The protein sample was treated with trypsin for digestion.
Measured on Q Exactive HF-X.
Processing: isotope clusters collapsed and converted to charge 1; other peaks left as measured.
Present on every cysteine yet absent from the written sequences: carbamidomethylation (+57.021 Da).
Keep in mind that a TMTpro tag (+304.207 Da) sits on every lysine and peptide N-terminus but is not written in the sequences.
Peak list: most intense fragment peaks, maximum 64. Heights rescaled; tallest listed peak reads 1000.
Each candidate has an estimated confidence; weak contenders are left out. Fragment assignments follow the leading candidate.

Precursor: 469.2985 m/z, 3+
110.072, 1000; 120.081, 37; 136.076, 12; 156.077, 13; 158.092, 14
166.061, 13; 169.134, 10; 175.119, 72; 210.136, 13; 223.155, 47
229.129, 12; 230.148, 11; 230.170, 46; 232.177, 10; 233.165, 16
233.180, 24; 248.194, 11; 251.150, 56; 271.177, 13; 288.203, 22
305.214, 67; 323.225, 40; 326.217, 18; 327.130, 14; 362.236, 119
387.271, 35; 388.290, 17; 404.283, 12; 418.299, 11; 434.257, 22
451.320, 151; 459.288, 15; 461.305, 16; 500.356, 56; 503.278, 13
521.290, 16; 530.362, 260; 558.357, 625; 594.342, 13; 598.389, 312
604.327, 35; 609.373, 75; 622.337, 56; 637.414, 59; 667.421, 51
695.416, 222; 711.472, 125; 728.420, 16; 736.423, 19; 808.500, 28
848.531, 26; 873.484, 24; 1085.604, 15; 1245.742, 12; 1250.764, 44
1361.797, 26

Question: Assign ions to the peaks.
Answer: y_1 451.32, y_2 598.39, y_3 711.47, y_4 848.53, b_1 362.24, b_2 459.29, b_3 558.36, b_4 695.42, b_5 808.50, a_3 530.36, a_4 667.42, internal HL-CO 223.16, internal HL 251.15, internal PVHLF 594.34, immonium H 110.07, immonium F 120.08, intact tag 305.21

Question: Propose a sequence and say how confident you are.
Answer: GPVHLFK [near certain]

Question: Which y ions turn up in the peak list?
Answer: y1, y2, y3 and y4.

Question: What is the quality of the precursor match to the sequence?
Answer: m/z calculated: 469.2986. Resulting error: -0.1 ppm.